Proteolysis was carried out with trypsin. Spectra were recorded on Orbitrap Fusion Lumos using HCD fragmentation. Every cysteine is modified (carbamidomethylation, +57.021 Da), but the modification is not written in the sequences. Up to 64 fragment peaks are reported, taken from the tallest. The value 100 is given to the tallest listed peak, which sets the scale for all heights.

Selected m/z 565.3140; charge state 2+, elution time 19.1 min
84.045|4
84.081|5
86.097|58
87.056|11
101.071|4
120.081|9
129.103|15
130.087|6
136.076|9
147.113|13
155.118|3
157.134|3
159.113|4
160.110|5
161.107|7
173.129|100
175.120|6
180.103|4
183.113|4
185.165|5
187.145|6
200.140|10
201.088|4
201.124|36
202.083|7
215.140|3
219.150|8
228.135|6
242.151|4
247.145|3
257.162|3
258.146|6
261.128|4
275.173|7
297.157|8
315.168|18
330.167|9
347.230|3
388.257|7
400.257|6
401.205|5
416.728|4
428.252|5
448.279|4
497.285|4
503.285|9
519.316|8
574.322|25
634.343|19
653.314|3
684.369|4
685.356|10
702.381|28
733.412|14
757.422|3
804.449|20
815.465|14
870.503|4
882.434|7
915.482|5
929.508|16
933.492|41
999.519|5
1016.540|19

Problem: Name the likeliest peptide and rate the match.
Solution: ISNLQADIQK
Posterior probability: 99%

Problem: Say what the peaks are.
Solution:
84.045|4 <imm. Q-NH3>
84.081|5 <imm. K-NH3>
86.097|58 <imm. L/I>
87.056|11 <imm. N>
101.071|4 <imm. Q>
120.081|9 <unassigned>
129.103|15 <y1-H2O>
130.087|6 <y1-NH3>
136.076|9 <unassigned>
147.113|13 <y1>
155.118|3 <unassigned>
157.134|3 <unassigned>
159.113|4 <unassigned>
160.110|5 <unassigned>
161.107|7 <unassigned>
173.129|100 <a2>
175.120|6 <unassigned>
180.103|4 <unassigned>
183.113|4 <b2-H2O>
185.165|5 <unassigned>
187.145|6 <unassigned>
200.140|10 <internal NL-CO>
201.088|4 <unassigned>
201.124|36 <b2>
202.083|7 <internal SN>
215.140|3 <unassigned>
219.150|8 <unassigned>
228.135|6 <internal NL>
242.151|4 <internal LQ>
247.145|3 <unassigned>
257.162|3 <y2-H2O>
258.146|6 <y2-NH3>
261.128|4 <unassigned>
275.173|7 <y2>
297.157|8 <b3-H2O>
315.168|18 <b3>
330.167|9 <unassigned>
347.230|3 <unassigned>
388.257|7 <y3>
400.257|6 <a4>
401.205|5 <unassigned>
416.728|4 <unassigned>
428.252|5 <b4>
448.279|4 <unassigned>
497.285|4 <unassigned>
503.285|9 <y4>
519.316|8 <unassigned>
574.322|25 <y5>
634.343|19 <unassigned>
653.314|3 <unassigned>
684.369|4 <y6-H2O>
685.356|10 <y6-NH3>
702.381|28 <y6>
733.412|14 <unassigned>
757.422|3 <unassigned>
804.449|20 <unassigned>
815.465|14 <y7>
870.503|4 <unassigned>
882.434|7 <unassigned>
915.482|5 <unassigned>
929.508|16 <y8>
933.492|41 <unassigned>
999.519|5 <y9-NH3>
1016.540|19 <y9>